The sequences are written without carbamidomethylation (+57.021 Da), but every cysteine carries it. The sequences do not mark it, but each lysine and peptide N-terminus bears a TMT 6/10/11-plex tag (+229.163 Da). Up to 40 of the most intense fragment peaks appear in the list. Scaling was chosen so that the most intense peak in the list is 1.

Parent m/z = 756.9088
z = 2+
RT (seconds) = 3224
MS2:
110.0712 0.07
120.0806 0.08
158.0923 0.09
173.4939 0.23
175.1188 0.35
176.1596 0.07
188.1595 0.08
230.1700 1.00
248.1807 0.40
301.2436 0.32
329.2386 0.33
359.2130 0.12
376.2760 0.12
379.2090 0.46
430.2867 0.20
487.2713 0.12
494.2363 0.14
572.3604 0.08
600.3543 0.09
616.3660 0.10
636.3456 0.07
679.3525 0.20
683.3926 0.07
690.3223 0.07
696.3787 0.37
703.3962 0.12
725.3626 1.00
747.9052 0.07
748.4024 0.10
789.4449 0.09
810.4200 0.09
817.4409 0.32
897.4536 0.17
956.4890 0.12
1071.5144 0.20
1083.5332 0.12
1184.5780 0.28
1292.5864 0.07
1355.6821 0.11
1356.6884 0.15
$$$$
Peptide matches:
1. VTWSNPPAQGAR | 0.99
Chemical formula: C64[13C]4H106N19[15N]O19 | Precursor mass error: -1.1 ppm | Backbone bonds with an ion: 6 of 11 | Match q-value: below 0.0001 | Measured neutral mass: 1511.803 Da
Fragment annotation: y1-NH3 (158.0923), y1 (175.1188), tag ion (230.1700), a1 (301.2436), b1 (329.2386), b2 (430.2867), b3 (616.3660), y7-NH3 (679.3525), y7 (696.3787), b4 (703.3962), precursor-H2O²⁺ (747.9052), precursor-NH3²⁺ (748.4024), a5 (789.4449), y8 (810.4200), b5 (817.4409), y9 (897.4536), y10 (1083.5332), y11 (1184.5780)

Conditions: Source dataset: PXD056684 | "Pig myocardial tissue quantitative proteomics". The sample was obtained from Sus scrofa domesticus. Experimental condition: strain: Large White; material: myocardial tissue. Protease used: trypsin. For these measurements the instrument was Orbitrap Fusion and fragmentation was done by HCD.